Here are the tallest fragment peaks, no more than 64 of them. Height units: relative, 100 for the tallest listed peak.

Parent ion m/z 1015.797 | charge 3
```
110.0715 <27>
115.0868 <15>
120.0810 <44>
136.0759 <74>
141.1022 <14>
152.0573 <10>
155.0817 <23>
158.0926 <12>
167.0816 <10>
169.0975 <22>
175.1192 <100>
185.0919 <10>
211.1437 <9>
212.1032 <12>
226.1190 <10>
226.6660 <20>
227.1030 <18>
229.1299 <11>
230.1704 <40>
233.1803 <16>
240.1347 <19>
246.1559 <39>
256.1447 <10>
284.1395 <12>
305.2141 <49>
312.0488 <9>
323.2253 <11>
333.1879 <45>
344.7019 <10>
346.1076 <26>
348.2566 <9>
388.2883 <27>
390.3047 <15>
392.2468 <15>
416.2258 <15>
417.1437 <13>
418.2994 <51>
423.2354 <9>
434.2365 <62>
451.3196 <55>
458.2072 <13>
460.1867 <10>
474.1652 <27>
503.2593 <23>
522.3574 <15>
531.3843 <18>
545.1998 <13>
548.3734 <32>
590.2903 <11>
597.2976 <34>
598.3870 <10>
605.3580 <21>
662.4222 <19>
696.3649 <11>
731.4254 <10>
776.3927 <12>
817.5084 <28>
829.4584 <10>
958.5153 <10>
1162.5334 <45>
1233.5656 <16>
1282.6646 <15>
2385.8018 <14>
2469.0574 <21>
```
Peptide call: [Acetyl]-AVPAAAM[Oxidation]GPSALGQSGPGSM[Oxidation]APWCSVSSGPSR, 60% or other, 40%
Precursor neutral mass: 3044.369 Da
Identified fragments:
ion	m/z
y1-NH3	158.0926
y1	175.1192
internal-GPG	212.1032
internal-PAA	240.1347
y4	416.2258
b5-H2O	434.2365
internal-PAAAM[Oxidation]	458.2072
internal-PGSM[Oxidation]A	460.1867
y5	503.2593
y6	590.2903
y8	776.3927
y11	1162.5334
y12	1233.5656

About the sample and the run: The origin of the sample is Homo sapiens. Conditions of this sample: strain: LNCaP; material: nuclear lysate. The enzyme used for digestion was trypsin. Data were collected with HCD fragmentation on Orbitrap Exploris 480.